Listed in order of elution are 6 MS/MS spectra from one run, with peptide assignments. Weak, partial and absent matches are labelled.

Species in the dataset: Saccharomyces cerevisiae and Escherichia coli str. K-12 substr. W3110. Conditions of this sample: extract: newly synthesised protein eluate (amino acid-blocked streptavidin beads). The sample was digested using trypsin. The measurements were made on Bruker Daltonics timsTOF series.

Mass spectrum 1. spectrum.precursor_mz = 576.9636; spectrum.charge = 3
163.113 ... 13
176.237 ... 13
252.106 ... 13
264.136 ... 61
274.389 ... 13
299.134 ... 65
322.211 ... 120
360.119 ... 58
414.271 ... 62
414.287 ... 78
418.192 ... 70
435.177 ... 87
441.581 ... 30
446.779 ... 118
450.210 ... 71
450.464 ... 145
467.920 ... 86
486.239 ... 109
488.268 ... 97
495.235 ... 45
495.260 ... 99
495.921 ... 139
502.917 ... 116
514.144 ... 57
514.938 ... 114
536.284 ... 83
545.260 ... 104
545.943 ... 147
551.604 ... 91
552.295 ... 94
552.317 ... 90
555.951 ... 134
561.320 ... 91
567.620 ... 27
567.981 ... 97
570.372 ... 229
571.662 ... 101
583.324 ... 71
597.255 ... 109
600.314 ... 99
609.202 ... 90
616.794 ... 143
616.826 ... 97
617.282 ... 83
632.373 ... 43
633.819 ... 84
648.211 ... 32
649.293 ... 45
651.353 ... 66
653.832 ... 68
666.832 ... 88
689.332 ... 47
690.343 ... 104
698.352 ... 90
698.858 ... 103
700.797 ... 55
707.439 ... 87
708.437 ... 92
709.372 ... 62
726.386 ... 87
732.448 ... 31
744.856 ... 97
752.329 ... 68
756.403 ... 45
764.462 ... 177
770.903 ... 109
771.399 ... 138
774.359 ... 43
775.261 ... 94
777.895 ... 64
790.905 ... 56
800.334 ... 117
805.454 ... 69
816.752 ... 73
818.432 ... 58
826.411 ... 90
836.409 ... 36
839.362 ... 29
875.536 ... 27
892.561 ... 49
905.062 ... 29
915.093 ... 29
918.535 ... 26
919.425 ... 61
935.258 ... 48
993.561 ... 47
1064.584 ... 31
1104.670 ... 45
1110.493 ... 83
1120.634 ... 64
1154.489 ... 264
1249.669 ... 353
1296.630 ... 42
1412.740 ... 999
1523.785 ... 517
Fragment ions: 414.27 y4, 570.37 y5 +R, 707.44 y6 +H, 764.46 y7 +G, 446.78 y8^2 +K, 1120.63 y11 +GGN, 1249.67 y12 +E, 1412.74 y13 +Y, 770.90 y14^2 +Q, 616.83 y12-NH3^2, 698.35 y13-NH3^2, 1523.79 y14-NH3, 299.13 b3-H2O, 698.86 y13-NH3^2 isotope, 771.40 y14^2 isotope
Rank 1: STQYEGGNKGHRPAVK
Confidence in the match: very high
Not ruled out: -
Monoisotopic mass: 1727.8703 Da; Intensity explained: 35%; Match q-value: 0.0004; Source protein: Glutamine synthetase (glnA, P0A9C7); Species: Escherichia coli

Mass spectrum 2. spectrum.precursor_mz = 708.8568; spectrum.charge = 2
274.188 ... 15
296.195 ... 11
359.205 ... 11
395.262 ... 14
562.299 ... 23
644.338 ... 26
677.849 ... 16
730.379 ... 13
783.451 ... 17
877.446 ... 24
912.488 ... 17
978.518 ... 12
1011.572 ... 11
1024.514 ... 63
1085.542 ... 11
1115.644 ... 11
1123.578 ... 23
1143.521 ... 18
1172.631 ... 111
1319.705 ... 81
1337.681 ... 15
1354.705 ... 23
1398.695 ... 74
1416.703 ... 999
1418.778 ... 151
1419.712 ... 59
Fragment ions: 274.19 y2 +VR, 1172.63 y11, 644.34 y12^2 +D, 1143.52 b11, 783.45 y7-NH3, 912.49 y8-NH3, 1011.57 y9-NH3, 1416.70 parent
Rank 1: EDGSVEGLRAEVR
Confidence in the match: high
Not ruled out: -
Monoisotopic mass: 1415.7005 Da; Intensity explained: 66%; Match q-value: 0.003; Source protein: Trigger factor (tig, P0A851); Species: Escherichia coli

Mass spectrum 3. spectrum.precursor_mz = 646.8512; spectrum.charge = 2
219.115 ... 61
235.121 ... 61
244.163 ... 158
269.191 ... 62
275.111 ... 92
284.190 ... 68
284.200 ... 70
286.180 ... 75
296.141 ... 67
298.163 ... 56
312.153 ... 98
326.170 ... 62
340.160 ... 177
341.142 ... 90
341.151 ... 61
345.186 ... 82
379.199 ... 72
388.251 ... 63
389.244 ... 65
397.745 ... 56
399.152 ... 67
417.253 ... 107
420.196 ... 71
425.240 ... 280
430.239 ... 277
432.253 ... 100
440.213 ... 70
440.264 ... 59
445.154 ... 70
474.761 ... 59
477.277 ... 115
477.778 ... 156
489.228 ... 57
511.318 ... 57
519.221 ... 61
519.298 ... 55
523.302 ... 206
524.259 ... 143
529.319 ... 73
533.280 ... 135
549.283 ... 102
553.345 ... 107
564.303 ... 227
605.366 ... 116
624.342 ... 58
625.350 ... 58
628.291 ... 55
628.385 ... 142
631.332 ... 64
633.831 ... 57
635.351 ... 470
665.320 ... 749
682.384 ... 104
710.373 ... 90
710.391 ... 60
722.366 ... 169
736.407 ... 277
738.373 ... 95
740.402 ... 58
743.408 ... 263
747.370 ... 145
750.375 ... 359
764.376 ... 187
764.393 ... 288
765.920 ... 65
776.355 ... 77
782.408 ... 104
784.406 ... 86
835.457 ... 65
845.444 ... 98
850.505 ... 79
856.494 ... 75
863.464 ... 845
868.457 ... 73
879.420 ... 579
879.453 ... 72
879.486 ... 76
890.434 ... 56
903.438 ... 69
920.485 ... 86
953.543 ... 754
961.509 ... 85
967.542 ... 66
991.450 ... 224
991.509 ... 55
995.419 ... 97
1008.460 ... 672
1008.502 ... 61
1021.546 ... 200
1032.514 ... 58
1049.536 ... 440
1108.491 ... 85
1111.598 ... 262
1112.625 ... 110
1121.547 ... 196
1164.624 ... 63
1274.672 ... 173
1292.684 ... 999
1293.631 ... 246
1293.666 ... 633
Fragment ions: 244.16 y2 +PK, 430.24 y3 +W, 529.32 y4 +V, 628.39 y5 +V, 743.41 y6 +D, 856.49 y7 +I, 953.54 y8 +P, 477.28 y8^2, 1164.62 y11 +AGT[Dehydrated], 340.16 b4, 665.32 b7 +PID, 764.39 b8 +V, 863.46 b9 +V, 1049.54 b10 +W, 420.20 b5-NH3, 533.28 b6-NH3, 747.37 b8-NH3, 845.44 b9-H2O, 1032.51 b10-NH3, 1021.55 a10, 326.17 internal PID, 425.24 internal PIDV
Rank 1: QAGT[Dehydrated]PIDVVWPK
Confidence in the match: moderate
Not ruled out: -

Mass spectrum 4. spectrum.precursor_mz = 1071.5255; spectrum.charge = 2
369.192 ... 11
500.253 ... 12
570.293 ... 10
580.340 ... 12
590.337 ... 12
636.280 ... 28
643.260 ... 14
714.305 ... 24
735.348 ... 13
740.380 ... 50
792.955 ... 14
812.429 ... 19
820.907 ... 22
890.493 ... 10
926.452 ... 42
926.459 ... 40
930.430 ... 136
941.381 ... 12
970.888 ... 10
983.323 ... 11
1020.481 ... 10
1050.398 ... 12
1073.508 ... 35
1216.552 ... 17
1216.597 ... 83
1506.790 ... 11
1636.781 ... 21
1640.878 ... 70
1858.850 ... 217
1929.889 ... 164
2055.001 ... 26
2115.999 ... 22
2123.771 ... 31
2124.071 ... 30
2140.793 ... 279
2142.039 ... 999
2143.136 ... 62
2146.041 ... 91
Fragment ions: 636.28 y5, 735.35 y6 +V, 1216.60 y11, 1858.85 y16, 1929.89 y17 +A, 580.34 b6, 740.38 b7 +C[Carbamidomethyl], 926.45 b8 +W, 1506.79 b14, 2142.04 parent
Rank 1: LVAPQAC[Carbamidomethyl]WPEAALVTEC[Carbamidomethyl]RA
Confidence in the match: high
Not ruled out: -
Monoisotopic mass: 2141.0398 Da; Intensity explained: 60%; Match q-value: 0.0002; Source protein: Ornithine carbamoyltransferase (argI, Q8XCB8); Species: Escherichia coli

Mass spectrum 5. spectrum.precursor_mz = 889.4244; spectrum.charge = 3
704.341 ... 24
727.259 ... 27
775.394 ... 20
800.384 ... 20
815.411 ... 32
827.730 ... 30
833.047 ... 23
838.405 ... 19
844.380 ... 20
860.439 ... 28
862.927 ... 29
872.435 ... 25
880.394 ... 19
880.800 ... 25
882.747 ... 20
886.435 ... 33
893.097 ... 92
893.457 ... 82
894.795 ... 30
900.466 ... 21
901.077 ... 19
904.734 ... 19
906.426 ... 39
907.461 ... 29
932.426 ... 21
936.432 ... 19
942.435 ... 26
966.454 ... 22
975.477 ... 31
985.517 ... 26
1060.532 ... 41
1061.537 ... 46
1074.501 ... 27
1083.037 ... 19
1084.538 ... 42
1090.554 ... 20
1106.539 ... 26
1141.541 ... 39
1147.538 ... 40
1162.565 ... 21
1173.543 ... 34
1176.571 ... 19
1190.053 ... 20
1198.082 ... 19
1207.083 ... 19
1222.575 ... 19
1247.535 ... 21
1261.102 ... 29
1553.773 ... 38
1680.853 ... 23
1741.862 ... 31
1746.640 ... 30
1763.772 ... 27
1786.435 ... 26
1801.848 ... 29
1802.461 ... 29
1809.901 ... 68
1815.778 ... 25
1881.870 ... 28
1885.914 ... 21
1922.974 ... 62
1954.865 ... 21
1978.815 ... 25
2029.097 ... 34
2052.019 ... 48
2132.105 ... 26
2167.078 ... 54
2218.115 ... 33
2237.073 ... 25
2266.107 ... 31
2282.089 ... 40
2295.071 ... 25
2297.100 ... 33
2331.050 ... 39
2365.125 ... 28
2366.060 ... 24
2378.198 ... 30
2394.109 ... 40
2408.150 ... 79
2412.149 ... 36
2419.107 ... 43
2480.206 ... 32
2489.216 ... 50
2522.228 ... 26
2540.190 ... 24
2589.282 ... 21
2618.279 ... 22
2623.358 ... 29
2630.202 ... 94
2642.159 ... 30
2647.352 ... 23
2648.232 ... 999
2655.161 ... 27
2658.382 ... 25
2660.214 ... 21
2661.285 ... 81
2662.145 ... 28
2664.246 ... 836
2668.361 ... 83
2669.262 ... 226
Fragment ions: 1060.53 y8, 1680.85 y14, 1809.90 y15 +E, 1922.97 y16 +I, 2052.02 y17 +E, 2167.08 y18 +D, 2282.09 y19 +D, 1141.54 y19^2, 936.43 b16^2, 1074.50 b18^2 +LY, 1261.10 y21-NH3^2, 727.26 b6-NH3, 1061.54 y8 isotope
Rank 1: QQQDDEIEAGIEHLHQLYNVMR
Confidence in the match: moderate
Not ruled out: -

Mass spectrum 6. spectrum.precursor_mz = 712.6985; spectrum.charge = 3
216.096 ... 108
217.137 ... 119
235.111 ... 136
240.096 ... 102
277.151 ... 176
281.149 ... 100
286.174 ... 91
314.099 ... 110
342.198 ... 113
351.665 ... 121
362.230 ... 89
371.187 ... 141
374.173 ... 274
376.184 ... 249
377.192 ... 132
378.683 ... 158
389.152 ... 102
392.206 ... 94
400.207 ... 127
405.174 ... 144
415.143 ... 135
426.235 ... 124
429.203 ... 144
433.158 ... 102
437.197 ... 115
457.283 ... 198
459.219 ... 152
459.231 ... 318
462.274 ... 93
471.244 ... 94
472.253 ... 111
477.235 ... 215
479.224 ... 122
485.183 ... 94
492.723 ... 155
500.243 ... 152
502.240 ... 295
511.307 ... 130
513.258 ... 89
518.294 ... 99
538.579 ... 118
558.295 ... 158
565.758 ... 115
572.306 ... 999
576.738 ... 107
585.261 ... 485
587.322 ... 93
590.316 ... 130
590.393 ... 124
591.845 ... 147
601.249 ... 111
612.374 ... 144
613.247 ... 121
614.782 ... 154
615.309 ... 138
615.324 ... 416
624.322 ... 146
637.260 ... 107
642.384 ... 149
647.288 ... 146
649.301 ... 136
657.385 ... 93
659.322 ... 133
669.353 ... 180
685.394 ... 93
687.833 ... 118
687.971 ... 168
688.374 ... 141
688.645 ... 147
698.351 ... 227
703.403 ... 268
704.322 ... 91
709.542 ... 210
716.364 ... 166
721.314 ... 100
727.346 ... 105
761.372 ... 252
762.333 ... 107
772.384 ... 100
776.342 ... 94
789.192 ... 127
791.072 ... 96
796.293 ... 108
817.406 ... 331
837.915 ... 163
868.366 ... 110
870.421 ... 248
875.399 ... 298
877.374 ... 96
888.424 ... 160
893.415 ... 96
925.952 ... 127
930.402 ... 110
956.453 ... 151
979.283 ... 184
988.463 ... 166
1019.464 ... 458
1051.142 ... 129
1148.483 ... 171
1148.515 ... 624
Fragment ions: 286.17 y3 +LPG, 374.17 b3 +LME, 502.24 b4 +Q, 615.32 b5 +I, 716.36 b6 +T, 817.41 b7 +T, 1019.46 b9 +SD, 1148.52 b10 +E, 698.35 b6-H2O, 217.14 a2, 587.32 a5
Rank 1: LMEQITTSDELIDFLTLPG
Confidence in the match: high
Not ruled out: -
Monoisotopic mass: 2135.0708 Da; Intensity explained: 19%; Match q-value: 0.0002; Source protein: Malate synthase A (aceB, P08997); Species: Escherichia coli